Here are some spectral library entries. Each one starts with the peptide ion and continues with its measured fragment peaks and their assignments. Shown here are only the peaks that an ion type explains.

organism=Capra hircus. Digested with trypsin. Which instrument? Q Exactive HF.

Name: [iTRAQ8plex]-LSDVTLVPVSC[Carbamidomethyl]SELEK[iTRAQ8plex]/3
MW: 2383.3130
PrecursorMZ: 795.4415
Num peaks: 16
284.161 245 int(PVS)
305.211 371 tag ion
418.292 410 b1
451.316 813 y1
580.352 328 y2
620.356 999 b3
693.450 241 y3
719.427 658 b4
802.461 736 b5-H2O
820.467 828 b5
822.486 153 y4
905.556 170 a6
909.516 164 y5
915.544 386 b6-H2O
933.552 971 b6
1032.625 633 b7
Match confidence: 99%

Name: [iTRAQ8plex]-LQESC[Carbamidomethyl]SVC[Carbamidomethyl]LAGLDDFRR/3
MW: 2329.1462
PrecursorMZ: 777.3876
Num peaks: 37
101.071 142 immonium Q
102.055 91 immonium E
112.087 224 immonium R-NH3
133.043 676 immonium C(cam)
175.119 999 y1
239.648 765 y3 2+
242.150 139 int(LAG)
258.107 108 int(QE)
297.161 343 y4 2+
390.297 109 a1
418.297 698 b1
461.262 260 y3-NH3
475.246 120 y8 2+
478.288 349 y3
546.352 418 b2
576.289 192 y4-NH3
593.315 247 y4
611.801 142 y10 2+
675.395 407 b3
691.312 137 y5-NH3
744.415 128 b4-H2O
762.425 210 b4
828.382 154 y14 2+
861.421 305 y7-NH3
878.445 103 y7
922.457 176 b5
932.459 339 y8-NH3
948.424 145 y16-NH3 2+
949.483 109 y8
956.932 110 y16 2+
991.475 316 b6-H2O
1009.488 350 b6
1045.541 160 y9-NH3
1090.549 89 b7-H2O
1108.561 165 b7
1205.578 235 y10-NH3
1268.584 97 b8
Match confidence: 99%

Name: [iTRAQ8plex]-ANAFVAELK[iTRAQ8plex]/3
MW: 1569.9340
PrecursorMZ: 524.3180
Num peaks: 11
102.055 327 immonium E
305.208 365 tag ion
376.249 386 b1
451.315 936 y1
490.288 704 b2
533.329 185 a3
561.324 999 b3
564.398 298 y2
680.398 253 a4
708.393 568 b4
807.465 184 b5
Match confidence: 99%

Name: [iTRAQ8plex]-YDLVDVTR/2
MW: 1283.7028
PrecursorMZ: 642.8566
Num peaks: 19
112.087 151 immonium R-NH3
136.076 193 immonium Y
158.092 189 y1-NH3
175.119 999 y1
259.141 333 y2-NH3
276.167 184 y2
305.210 312 tag ion
328.188 150 int(DLV)
375.235 879 y3
440.277 106 a1
443.212 70 int(DLVD)
468.272 158 b1
490.259 160 y4
583.299 435 b2
589.330 97 y5
696.383 225 b3
702.414 459 y6
817.445 152 y7
910.479 170 b5
Match confidence: 99%